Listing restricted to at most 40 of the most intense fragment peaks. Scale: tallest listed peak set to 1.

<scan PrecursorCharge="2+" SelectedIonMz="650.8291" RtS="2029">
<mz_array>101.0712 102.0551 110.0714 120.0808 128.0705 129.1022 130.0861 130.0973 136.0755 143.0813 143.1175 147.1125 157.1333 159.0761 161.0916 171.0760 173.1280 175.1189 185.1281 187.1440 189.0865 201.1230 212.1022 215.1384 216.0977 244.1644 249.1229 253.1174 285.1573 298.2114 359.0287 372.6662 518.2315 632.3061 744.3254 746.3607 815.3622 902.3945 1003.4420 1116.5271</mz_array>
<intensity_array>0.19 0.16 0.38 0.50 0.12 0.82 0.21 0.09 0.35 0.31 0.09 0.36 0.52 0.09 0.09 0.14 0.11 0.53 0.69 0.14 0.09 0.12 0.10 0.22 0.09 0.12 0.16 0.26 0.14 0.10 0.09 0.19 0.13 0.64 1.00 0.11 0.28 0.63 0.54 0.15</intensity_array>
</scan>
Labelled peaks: imm E = 102.0551 | a2 = 157.1333 | int. SA = 159.0761 | int. TS-CO = 161.0916 | int. TS-H2O = 171.0760 | y1 = 175.1189 | b2 = 185.1281 | int. LT-CO = 187.1440 | int. TS = 189.0865 | int. LT = 215.1384 | b3 = 298.2114 | y6²⁺ = 372.6662 | y4 = 518.2315 | y6 = 744.3254 | y7 = 815.3622 | y8 = 902.3945 | y9 = 1003.4420 | y10 = 1116.5271
Likeliest peptide: ALLTSAPENNDR (99%)
Elemental formula: C53H89N17O21 | Error: +1.3 ppm | Intensity explained: 51% | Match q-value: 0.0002 | Termini: one end was not made by the enzyme | Order taken from the database: A1-L2, P7-E8, N9-D11

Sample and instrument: The biological source of the sample is Drosophila melanogaster. Digestion: trypsin. MS2 spectra: HCD, acquired on Q Exactive.